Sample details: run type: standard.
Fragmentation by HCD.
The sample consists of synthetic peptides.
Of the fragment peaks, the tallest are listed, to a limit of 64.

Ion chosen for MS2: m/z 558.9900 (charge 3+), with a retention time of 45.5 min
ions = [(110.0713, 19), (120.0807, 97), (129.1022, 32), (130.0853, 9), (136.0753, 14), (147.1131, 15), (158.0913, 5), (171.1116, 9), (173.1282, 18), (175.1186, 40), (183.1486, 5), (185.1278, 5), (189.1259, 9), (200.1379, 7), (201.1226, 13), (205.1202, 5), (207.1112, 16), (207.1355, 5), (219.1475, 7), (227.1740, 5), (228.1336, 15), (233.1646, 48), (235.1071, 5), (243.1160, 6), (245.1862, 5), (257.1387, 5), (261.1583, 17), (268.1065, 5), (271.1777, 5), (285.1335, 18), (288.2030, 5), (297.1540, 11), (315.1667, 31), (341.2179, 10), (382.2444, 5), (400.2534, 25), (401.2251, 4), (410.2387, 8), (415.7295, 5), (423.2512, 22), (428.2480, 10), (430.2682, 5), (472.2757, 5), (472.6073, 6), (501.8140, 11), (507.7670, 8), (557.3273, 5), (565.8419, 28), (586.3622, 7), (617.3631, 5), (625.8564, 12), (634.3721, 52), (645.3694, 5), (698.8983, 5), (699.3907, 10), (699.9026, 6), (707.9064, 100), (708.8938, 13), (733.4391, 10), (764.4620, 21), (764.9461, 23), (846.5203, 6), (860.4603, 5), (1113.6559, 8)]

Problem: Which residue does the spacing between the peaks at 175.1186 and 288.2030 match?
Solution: Delta = 113.0844; match: leucine or isoleucine (L/I) (residue mass 113.0841).

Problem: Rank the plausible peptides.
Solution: FLFHQRLFGQLLR - almost certain

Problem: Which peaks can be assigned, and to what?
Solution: 110.0713 H immonium; 120.0807 F immonium; 158.0913 y1-17; 175.1186 y1; 227.1740 int. LL; 233.1646 a2; 257.1387 int. FH-28; 261.1583 b2; 271.1777 y2-17; 285.1335 int. FH; 288.2030 y2; 423.2512 y10^3+; 472.2757 y11^3+; 472.6073 y11^3+ M+1; 501.8140 y8^2+; 557.3273 y9-17^2+; 565.8419 y9^2+; 586.3622 y5; 625.8564 y10-17^2+; 634.3721 y10^2+; 699.3907 y11-17^2+; 707.9064 y11^2+; 733.4391 y6; 846.5203 y7; 1113.6559 y9-17